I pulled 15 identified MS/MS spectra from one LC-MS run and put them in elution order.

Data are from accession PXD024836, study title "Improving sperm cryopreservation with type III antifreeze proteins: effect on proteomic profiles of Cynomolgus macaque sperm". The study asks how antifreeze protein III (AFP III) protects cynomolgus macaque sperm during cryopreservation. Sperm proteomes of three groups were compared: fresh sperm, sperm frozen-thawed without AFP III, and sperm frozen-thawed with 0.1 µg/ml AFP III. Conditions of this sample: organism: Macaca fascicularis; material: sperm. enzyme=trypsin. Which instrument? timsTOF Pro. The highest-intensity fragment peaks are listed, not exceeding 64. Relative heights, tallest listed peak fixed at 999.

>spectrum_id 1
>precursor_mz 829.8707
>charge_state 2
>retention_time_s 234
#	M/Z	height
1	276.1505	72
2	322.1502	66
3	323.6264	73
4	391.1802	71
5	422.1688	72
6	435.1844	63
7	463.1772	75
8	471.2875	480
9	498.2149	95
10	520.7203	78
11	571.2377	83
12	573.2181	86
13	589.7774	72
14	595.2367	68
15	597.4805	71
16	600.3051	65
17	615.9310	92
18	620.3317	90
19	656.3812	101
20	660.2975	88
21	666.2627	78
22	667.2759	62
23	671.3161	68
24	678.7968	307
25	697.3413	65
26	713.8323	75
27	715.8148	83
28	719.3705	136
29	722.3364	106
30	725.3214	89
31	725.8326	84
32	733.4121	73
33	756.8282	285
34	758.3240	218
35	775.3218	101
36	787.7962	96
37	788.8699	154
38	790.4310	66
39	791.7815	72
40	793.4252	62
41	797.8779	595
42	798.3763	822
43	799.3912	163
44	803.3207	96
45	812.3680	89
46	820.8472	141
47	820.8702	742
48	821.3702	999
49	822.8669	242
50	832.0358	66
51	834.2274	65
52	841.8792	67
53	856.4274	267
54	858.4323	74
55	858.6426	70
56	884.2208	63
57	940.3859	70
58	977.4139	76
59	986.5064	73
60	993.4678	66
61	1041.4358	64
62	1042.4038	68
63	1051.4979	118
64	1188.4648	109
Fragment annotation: 471.2875 is y4, 719.3705 is y6, 856.4274 is y7, 993.4678 is y8, 589.7774 is y10^2+, 671.3161 is y11^2+, 666.2627 is b6, 803.3207 is b7, 940.3859 is b8, 1041.4358 is b9, 1188.4648 is b10, 756.8282 is b13^2+, 986.5064 is y9-CH4SO, 463.1772 is b4-H2O, 797.8779 is prec-CH4SO^2+, 820.8702 is prec-H2O^2+, 821.3702 is prec-NH3^2+, 798.3763 is prec-CH4SO^2+ isotope
Peptide candidates:
1. ESTYQGHHTM(ox)PVQK (confidence 99%)
Order not fixed by the main ion series: E1-T3, Q5-G6, P11-Q13

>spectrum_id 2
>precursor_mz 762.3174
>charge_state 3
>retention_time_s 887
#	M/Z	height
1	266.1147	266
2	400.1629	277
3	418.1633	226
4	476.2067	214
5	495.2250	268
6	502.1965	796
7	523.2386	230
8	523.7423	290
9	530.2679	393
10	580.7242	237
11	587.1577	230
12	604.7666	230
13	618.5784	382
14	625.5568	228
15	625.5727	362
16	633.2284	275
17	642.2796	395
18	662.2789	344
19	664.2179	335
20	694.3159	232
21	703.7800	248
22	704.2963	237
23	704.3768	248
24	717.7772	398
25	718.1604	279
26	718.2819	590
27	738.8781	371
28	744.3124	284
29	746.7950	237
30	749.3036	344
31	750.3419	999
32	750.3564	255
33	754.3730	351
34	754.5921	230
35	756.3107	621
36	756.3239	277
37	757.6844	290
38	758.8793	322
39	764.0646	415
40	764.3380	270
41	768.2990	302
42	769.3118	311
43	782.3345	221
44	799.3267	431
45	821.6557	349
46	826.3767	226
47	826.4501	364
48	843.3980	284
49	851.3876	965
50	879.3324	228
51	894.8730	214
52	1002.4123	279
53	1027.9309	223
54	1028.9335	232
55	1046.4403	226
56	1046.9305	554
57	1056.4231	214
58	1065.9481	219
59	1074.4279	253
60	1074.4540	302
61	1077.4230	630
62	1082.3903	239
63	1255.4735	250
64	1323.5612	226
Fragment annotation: 530.2679 is y6, 750.3564 is y8, 851.3876 is y9, 523.2386 is y11^2+, 604.7666 is y12^2+, 1323.5612 is y13, 662.2789 is y13^2+, 1002.4123 is y19^2+, 1074.4540 is y21^2+, 502.1965 is b5, 799.3267 is b8, 400.1629 is b8^2+, 1077.4230 is b10, 717.7772 is b13^2+, 768.2990 is b14^2+, 1065.9481 is y21-NH3^2+, 1046.9305 is b21-H2O^2+, 756.3239 is prec-H2O^3+, 523.7423 is y11^2+ isotope, 718.2819 is b13^2+ isotope
Peptide candidates:
1. HGSYGPAEYDYGHTGYGPSGGR (confidence 90%)
Order not fixed by the main ion series: G2-S3, Y4-G5, P6-E8, G12-H13, G15-Y16, G17-R22

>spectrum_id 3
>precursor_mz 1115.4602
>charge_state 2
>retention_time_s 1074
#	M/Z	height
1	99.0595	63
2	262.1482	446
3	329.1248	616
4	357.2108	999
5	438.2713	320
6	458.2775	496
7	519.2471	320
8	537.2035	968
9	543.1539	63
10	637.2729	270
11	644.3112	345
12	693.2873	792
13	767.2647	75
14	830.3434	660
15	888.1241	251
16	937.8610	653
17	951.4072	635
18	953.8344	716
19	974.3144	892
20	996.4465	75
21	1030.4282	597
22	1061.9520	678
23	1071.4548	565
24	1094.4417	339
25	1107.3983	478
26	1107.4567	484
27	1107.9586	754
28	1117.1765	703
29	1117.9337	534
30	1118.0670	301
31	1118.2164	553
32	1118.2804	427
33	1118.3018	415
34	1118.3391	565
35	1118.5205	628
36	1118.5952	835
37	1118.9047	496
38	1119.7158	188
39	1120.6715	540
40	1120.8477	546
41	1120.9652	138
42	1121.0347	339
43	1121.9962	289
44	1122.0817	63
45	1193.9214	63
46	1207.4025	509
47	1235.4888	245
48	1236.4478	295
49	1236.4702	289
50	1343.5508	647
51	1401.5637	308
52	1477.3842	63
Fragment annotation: 262.1482 is y2, 537.2035 is y4, 693.2873 is y6, 830.3434 is y7, 1235.4888 is y11, 357.2108 is b4, 1343.5508 is b12, 438.2713 is b5-H2O
Peptide candidates:
1. ATALVC(cam)SEYTC(cam)SGHGVC(cam)DSR (confidence 90%)
Order not fixed by the main ion series: A1-L4, V5-Y9, T10-S12, G15-V16, C17-D18, S19-R20

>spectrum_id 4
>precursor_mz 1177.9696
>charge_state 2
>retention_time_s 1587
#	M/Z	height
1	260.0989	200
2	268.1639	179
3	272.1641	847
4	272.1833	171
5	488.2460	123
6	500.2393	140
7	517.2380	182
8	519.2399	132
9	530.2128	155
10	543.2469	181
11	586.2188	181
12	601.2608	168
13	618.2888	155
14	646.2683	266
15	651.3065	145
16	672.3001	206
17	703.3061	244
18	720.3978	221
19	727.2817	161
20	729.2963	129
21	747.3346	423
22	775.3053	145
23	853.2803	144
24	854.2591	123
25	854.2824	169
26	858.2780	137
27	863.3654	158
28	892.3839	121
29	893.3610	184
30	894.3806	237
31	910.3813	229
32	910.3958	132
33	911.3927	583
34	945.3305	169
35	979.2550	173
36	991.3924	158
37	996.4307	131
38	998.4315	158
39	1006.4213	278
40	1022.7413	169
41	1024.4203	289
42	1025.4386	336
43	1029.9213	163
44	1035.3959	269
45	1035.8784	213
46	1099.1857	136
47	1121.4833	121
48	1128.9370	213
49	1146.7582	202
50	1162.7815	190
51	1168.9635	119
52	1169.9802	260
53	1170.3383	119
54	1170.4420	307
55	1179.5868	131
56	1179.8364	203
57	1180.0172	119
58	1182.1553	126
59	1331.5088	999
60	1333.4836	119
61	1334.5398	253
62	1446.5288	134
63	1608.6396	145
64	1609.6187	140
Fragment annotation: 488.2460 is y4, 1331.5088 is y11, 1608.6396 is y13, 1035.3959 is y17^2+, 517.2380 is b5, 747.3346 is b7, 910.3958 is b8, 1024.4203 is b9, 1121.4833 is b10, 268.1639 is b3-H2O, 892.3839 is b8-H2O, 1006.4213 is b9-H2O, 1168.9635 is prec-H2O^2+
Peptide candidates:
1. VSVC(cam)AETYNPDEEEEDTDPR (confidence 90%)
Order not fixed by the main ion series: V1-V3, C4-A5, E6-T7, D11-D16, T17-R20

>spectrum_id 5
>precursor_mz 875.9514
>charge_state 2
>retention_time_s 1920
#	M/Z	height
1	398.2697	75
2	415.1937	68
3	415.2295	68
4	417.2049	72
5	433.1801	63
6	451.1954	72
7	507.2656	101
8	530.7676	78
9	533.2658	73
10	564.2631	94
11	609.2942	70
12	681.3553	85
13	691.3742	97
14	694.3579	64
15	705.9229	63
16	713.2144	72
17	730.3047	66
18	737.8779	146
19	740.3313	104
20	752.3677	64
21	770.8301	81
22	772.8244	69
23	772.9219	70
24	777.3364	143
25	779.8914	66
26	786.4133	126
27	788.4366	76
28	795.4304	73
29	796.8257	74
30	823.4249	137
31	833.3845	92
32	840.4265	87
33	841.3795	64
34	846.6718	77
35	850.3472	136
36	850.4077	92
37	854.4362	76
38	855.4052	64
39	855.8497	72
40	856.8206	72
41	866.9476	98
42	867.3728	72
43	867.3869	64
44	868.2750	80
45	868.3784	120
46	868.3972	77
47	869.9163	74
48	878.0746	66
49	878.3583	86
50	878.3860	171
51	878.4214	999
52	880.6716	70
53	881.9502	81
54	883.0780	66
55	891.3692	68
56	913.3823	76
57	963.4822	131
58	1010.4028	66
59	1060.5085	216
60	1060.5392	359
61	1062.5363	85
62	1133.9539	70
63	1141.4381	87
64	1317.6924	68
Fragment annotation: 507.2656 is y4, 850.4077 is y7, 963.4822 is y8, 1060.5392 is y9, 530.7676 is y9^2+, 694.3579 is y12^2+, 737.8779 is y13^2+, 691.3742 is b6, 788.4366 is b7, 833.3845 is y7-NH3, 779.8914 is b14-H2O^2+, 866.9476 is prec-H2O^2+, 415.2295 is internal SAQK
Peptide candidates:
1. YLSAQKPLLDDGQFR (confidence 90%)
Order not fixed by the main ion series: Y1-L2, A4-K6, L9-D11, G12-R15

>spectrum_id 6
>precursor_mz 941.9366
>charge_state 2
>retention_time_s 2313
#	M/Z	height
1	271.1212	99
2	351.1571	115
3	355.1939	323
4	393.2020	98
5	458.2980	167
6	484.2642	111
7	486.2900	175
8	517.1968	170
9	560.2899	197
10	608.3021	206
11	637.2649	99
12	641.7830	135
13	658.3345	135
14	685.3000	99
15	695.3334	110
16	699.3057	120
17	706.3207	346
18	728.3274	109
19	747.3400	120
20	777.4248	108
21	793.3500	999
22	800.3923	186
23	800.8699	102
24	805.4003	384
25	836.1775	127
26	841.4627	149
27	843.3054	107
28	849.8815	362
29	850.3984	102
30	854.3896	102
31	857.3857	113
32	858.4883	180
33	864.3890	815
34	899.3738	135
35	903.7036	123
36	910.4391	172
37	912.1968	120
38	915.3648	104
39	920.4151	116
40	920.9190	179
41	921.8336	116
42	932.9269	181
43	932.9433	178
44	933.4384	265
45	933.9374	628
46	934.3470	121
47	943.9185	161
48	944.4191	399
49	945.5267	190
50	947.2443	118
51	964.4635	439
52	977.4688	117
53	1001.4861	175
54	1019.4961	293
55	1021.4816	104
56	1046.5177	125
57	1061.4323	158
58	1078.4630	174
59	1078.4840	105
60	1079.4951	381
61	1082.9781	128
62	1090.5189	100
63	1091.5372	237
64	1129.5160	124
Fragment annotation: 706.3207 is y5, 793.3500 is y6, 864.3890 is y7, 1078.4840 is y9, 641.7830 is y11^2+, 699.3057 is y12^2+, 849.8815 is y15^2+, 486.2900 is b5, 658.3345 is b7, 805.4003 is b8, 920.4151 is b9, 1019.4961 is b10, 1090.5189 is b11, 800.3923 is y7-CH4SO, 747.3400 is y13-NH3^2+, 355.1939 is b4-H2O, 1001.4861 is b10-H2O, 932.9433 is prec-H2O^2+, 933.4384 is prec-NH3^2+
Peptide candidates:
1. IATSLDGFDVASM(ox)QQQR (confidence 90%)
Order not fixed by the main ion series: I1-A2, T3-L5, M13-R17

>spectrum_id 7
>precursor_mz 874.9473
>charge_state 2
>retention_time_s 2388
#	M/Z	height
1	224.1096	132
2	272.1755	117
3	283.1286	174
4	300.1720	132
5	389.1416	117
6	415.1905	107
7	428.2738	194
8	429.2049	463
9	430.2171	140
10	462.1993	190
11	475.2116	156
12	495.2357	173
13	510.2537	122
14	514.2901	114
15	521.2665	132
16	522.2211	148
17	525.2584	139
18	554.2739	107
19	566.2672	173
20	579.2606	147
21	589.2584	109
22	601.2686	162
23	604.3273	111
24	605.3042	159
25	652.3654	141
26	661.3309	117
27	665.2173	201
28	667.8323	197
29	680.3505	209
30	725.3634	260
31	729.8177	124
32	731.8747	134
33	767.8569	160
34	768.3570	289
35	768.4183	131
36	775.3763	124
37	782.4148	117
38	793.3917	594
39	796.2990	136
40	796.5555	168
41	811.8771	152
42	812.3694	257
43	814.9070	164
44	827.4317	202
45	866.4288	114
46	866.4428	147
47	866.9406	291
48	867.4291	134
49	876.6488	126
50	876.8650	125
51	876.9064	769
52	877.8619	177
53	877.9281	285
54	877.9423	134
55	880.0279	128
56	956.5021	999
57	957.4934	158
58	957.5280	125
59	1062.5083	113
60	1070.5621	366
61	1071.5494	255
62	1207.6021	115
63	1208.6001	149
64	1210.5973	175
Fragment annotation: 956.5021 is y9, 1070.5621 is y10, 1207.6021 is y11, 725.3634 is y13^2+, 300.1720 is b2, 429.2049 is b3, 793.3917 is b6, 1062.5083 is b9, 661.3309 is b5-H2O, 775.3763 is b6-H2O, 272.1755 is a2, 866.4428 is prec-NH3^2+, 866.9406 is prec-NH3^2+ isotope, 1208.6001 is y11 isotope
Peptide candidates:
1. WIEIHNPATNEVIGR (confidence 90%)
Order not fixed by the main ion series: W1-I2, P7-T9, N10-R15

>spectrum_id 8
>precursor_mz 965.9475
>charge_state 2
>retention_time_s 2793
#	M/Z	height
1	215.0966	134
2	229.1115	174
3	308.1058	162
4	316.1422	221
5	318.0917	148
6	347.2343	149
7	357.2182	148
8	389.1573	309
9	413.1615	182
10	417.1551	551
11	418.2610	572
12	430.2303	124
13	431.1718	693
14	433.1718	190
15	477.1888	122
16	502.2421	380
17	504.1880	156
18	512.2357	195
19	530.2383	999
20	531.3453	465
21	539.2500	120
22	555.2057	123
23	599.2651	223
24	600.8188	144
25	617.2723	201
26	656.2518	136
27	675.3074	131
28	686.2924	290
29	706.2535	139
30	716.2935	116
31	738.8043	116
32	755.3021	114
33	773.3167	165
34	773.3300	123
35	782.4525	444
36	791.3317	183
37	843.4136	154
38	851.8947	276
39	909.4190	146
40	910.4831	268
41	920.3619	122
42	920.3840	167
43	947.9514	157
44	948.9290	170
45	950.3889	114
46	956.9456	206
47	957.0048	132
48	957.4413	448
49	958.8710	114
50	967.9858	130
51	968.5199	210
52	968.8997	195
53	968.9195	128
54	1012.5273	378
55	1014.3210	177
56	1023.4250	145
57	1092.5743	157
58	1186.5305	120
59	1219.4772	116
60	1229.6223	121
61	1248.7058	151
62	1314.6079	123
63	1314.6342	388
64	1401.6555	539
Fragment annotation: 347.2343 is y3, 418.2610 is y4, 531.3453 is y5, 910.4831 is y8, 1314.6342 is y12, 1401.6555 is y13, 851.8947 is y16^2+, 909.4190 is y17^2+, 316.1422 is b3, 431.1718 is b4, 530.2383 is b5, 617.2723 is b6, 791.3317 is b8, 920.3840 is b9, 413.1615 is b4-H2O, 512.2357 is b5-H2O, 599.2651 is b6-H2O, 686.2924 is b7-H2O, 773.3300 is b8-H2O, 1219.4772 is b12-H2O, 956.9456 is prec-H2O^2+, 957.4413 is prec-NH3^2+, 318.0917 is internal DSD, 417.1551 is internal DSDV
Peptide candidates:
1. LDSDVSSSETESYLASLK (confidence 99%)
Order not fixed by the main ion series: E11-Y13, S16-K18

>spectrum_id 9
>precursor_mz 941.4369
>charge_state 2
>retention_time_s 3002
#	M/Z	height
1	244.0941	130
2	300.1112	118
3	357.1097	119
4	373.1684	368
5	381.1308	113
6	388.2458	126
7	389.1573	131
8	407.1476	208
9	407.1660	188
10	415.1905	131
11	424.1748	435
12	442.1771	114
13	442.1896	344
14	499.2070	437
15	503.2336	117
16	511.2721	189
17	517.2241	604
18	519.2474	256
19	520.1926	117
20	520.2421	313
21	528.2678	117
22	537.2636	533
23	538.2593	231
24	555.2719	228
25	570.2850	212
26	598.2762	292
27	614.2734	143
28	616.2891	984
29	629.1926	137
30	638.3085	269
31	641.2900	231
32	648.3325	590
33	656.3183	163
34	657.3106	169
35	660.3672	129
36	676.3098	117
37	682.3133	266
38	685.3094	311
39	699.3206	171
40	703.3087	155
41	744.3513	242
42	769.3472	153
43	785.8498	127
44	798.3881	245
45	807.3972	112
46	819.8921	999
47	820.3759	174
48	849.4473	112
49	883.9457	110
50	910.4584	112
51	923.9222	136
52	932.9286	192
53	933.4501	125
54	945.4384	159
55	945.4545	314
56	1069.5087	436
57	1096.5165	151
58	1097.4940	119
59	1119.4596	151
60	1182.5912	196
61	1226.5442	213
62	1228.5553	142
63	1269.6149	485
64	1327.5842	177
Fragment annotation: 648.3325 is y5, 1226.5442 is y10, 1327.5842 is y11, 819.8921 is y14^2+, 442.1896 is b4, 555.2719 is b5, 656.3183 is b6, 424.1748 is b4-H2O, 537.2636 is b5-H2O, 638.3085 is b6-H2O, 769.3472 is b7-H2O
Peptide candidates:
1. ENPTLTMC(cam)STVMEQIK (confidence 90%)
Order not fixed by the main ion series: E1-N2, P3-T4, M7-V11, M12-K16

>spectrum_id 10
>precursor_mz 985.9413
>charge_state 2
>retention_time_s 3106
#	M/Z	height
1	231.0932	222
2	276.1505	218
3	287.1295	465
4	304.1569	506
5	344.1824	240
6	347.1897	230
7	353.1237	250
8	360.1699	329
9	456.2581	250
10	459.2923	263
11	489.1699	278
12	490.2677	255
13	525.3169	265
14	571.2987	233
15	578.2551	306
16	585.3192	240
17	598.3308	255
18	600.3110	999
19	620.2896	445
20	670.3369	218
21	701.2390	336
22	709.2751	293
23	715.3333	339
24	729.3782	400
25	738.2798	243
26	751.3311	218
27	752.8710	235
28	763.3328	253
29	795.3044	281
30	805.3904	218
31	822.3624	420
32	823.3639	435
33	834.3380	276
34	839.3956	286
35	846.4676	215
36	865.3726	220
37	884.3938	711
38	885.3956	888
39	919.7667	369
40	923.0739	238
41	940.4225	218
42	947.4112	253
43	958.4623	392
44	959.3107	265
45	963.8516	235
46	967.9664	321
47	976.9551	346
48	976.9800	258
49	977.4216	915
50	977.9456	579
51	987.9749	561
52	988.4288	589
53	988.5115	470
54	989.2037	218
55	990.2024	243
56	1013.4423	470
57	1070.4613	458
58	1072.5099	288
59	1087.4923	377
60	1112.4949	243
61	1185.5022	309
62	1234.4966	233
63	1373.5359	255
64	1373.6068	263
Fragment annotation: 884.3938 is y7, 1013.4423 is y8, 1185.5022 is y10, 600.3110 is b5, 715.3333 is b6, 958.4623 is b9, 1087.4923 is b10, 1070.4613 is b10-NH3, 976.9551 is prec-H2O^2+, 977.4216 is prec-NH3^2+, 489.1699 is internal QNMD, 738.2798 is internal PC(cam)ADFF
Peptide candidates:
1. LIQNMDATAEPC(cam)ADFFK (confidence 90%)
Order not fixed by the main ion series: L1-M5, T8-A9, P11-K17

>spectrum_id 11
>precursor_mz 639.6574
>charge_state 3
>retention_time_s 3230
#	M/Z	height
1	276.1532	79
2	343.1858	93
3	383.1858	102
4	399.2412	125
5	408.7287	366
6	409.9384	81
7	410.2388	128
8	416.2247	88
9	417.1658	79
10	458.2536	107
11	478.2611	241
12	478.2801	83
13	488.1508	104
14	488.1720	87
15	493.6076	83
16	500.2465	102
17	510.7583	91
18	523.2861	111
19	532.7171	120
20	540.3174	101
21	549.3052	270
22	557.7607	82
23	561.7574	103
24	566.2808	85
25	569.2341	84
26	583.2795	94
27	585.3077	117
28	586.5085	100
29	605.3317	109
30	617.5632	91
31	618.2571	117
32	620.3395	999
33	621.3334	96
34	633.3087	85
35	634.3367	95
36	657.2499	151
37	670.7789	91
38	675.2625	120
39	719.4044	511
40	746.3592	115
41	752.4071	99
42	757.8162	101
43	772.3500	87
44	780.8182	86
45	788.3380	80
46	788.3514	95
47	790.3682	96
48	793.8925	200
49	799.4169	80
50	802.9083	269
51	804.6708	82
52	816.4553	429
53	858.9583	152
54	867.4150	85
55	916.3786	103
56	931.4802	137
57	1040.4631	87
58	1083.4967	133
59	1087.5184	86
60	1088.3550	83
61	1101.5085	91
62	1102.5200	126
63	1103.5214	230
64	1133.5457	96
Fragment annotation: 478.2611 is y4, 549.3052 is y5, 620.3395 is y6, 719.4044 is y7, 816.4553 is y8, 408.7287 is y8^2+, 931.4802 is y9, 858.9583 is y16^2+, 1101.5085 is b10, 799.4169 is y8-NH3, 1102.5200 is y11-NH3, 793.8925 is y15-NH3^2+, 867.4150 is b8-H2O, 1083.4967 is b10-H2O, 383.1858 is internal DPVA
Peptide candidates:
1. EAILSHFSTDPVAASIMK (confidence 90%)
Order not fixed by the main ion series: E1-A2, I3-T9, S15-K18

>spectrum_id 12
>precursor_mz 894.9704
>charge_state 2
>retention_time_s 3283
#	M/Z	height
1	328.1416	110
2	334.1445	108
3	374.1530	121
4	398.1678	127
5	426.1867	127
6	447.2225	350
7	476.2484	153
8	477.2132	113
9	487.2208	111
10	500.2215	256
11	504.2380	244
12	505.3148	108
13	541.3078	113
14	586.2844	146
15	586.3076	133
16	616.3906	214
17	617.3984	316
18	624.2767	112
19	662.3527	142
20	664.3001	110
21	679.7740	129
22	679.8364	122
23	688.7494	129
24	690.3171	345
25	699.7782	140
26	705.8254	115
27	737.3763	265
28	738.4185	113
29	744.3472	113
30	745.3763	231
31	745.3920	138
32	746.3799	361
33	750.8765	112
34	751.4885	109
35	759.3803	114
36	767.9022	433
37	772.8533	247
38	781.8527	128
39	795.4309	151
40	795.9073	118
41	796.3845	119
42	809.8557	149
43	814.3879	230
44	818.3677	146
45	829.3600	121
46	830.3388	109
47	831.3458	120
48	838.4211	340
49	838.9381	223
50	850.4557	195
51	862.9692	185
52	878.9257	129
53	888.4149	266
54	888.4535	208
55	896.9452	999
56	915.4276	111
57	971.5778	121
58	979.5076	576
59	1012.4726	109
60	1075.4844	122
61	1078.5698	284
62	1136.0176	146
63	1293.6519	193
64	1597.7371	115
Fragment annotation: 616.3906 is y6, 971.5778 is y10, 745.3920 is y15^2+, 838.4211 is y17^2+, 447.2225 is b4, 504.2380 is b5, 690.3171 is b7, 818.3677 is b8, 541.3078 is y11-H2O^2+, 476.2484 is a5, 862.9692 is prec-CH4SO^2+
Peptide candidates:
1. ISVM(ox)GGEQAANVLATIAK (confidence 90%)
Order not fixed by the main ion series: S2-V3, G6-E7, A9-V12, L13-K18

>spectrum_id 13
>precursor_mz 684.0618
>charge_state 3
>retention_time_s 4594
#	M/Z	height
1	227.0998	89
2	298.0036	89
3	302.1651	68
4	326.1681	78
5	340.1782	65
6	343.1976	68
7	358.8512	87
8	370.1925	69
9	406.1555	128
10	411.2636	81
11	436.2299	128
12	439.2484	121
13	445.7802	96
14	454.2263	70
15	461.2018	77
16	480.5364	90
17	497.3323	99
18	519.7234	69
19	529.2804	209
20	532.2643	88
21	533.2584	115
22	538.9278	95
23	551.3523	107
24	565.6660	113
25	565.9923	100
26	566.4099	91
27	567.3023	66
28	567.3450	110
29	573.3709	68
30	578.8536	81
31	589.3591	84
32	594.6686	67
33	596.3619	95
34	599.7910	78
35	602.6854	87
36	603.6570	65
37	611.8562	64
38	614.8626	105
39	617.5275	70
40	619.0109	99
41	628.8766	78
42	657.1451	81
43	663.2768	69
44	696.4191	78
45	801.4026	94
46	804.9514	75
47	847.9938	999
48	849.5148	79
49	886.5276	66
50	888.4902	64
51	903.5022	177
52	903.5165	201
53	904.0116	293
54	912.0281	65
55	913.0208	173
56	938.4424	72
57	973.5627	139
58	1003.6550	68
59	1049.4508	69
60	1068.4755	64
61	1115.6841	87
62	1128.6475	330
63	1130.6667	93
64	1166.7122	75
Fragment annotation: 529.2804 is y4, 1128.6475 is y9, 628.8766 is y10^2+, 847.9938 is y14^2+, 565.6660 is y14^3+, 912.0281 is y15^2+, 903.5165 is y15-NH3^2+, 614.8626 is b11-NH3^2+, 326.1681 is internal PEV, 439.2484 is internal PEVL, 454.2263 is internal QPEV, 567.3450 is internal PEVLK, 904.0116 is y15-NH3^2+ isotope
Peptide candidates:
1. NIQPEVLKPLLLYWAPR (confidence 90%)
Order not fixed by the main ion series: N1-I2, P4-L7, P9-Y13, W14-R17

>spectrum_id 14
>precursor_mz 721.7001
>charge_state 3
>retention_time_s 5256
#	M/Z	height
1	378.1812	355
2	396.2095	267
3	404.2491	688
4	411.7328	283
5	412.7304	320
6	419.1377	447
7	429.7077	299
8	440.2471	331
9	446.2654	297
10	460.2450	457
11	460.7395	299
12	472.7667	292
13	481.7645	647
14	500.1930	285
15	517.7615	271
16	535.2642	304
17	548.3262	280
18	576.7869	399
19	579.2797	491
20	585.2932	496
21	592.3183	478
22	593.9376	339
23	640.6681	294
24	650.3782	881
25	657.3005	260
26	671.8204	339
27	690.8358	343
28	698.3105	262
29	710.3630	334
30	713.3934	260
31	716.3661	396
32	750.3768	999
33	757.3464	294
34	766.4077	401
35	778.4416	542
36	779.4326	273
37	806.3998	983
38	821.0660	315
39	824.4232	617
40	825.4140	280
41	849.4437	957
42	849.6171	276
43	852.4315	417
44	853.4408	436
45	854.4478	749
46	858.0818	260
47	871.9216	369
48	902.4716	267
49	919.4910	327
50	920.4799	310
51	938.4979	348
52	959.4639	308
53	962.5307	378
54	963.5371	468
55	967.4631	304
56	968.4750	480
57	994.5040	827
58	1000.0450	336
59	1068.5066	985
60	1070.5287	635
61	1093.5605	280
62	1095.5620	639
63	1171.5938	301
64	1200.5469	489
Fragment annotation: 404.2491 is y4, 650.3782 is y6, 778.4416 is y7, 440.2471 is y8^2+, 994.5040 is y9, 1095.5620 is y10, 968.4750 is y18^2+, 824.4232 is b8, 585.2932 is b11^2+, 959.4639 is b18^2+, 806.3998 is b8-H2O, 919.4910 is b9-H2O, 920.4799 is b9-NH3, 460.2450 is b9-H2O^2+, 460.7395 is b9-NH3^2+, 576.7869 is b11-NH3^2+, 871.9216 is b16-NH3^2+
Peptide candidates:
1. NLHSITGTLMTDTQFVSAVK (confidence 90%)
Order not fixed by the main ion series: N1-L2, H3-T8, L9-M10, F15-V16, S17-A18, V19-K20

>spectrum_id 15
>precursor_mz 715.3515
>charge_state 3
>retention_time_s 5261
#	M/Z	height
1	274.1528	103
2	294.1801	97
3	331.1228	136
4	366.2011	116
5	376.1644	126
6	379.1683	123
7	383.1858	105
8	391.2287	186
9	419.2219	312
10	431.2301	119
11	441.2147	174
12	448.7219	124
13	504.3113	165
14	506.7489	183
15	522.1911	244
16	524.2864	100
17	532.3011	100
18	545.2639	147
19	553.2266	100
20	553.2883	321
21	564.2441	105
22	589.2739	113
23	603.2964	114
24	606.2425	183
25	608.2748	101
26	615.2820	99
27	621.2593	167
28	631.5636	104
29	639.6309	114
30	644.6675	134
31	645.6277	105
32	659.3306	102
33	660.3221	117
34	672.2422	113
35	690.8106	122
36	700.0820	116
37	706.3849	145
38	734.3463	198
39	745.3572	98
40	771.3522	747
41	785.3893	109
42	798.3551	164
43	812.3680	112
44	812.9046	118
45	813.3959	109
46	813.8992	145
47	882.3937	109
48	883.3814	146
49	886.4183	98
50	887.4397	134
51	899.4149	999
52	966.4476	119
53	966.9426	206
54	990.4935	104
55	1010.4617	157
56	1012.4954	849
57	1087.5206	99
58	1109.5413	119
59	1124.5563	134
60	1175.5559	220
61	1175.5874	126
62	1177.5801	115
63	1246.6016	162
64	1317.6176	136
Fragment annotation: 553.2883 is y4, 448.7219 is y7^2+, 1010.4617 is y8, 812.9046 is y14^2+, 886.4183 is y15^2+, 966.4476 is y16^2+, 734.3463 is b6, 990.4935 is b17-H2O^2+, 966.9426 is y16^2+ isotope
Peptide candidates:
1. VIC(cam)FVDVSTLNVEDKDYK (confidence 90%)
Order not fixed by the main ion series: V1-I2, V5-D6, V7-L10, V12-D14, K15-K18
Likely co-fragmented peptide: IAAYIQSDQFFK, charge 2, m/z 715.86; its peaks: 294.1801 is y2, 419.2219 is b4, 899.4149 is y7, 1012.4954 is y8, 1175.5559 is y9, 1246.6016 is y10